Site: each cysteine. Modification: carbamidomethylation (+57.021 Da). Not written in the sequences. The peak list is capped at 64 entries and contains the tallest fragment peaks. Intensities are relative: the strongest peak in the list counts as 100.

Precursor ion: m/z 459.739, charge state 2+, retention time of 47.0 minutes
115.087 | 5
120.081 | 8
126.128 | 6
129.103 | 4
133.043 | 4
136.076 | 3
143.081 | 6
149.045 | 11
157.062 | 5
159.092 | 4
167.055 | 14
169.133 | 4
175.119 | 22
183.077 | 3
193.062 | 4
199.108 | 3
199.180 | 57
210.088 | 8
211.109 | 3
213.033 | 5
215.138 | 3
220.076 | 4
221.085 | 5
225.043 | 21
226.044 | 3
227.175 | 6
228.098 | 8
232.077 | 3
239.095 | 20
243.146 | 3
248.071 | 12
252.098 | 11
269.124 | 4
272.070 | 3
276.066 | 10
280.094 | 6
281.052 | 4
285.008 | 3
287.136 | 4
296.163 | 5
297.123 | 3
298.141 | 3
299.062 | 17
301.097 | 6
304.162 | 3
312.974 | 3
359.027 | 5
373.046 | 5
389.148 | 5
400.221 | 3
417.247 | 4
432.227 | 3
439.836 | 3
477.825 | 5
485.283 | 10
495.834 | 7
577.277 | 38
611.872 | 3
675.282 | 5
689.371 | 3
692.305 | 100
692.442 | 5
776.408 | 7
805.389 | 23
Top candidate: LIDCLER - very likely, 90%; else LLDCLER - long shot, 5%
Leucine and isoleucine cannot be told apart here.
Elemental formula: C38H67N11O13S | Monoisotopic mass: 917.4641 Da | Share of listed intensity explained: 51% | Bonds covered: 6 of 6 | Observed mass: 917.463 Da | Order not shown by the fragments: none
Annotation, taking the likeliest candidate:
133.043 → C(cam) immonium
175.119 → y1+
199.180 → a2+
227.175 → b2+
248.071 → int. DC-CO
276.066 → int. DC
287.136 → y2-NH3+
304.162 → y2+
389.148 → int. IDC
400.221 → y3-NH3+
417.247 → y3+
577.277 → y4+
675.282 → y5-NH3+
692.305 → y5+
805.389 → y6+

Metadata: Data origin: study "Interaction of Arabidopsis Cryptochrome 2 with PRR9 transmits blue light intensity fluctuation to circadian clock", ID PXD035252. The analysed material came from Arabidopsis thaliana. Protease: trypsin. Instrument and fragmentation method: Orbitrap Fusion Lumos, HCD.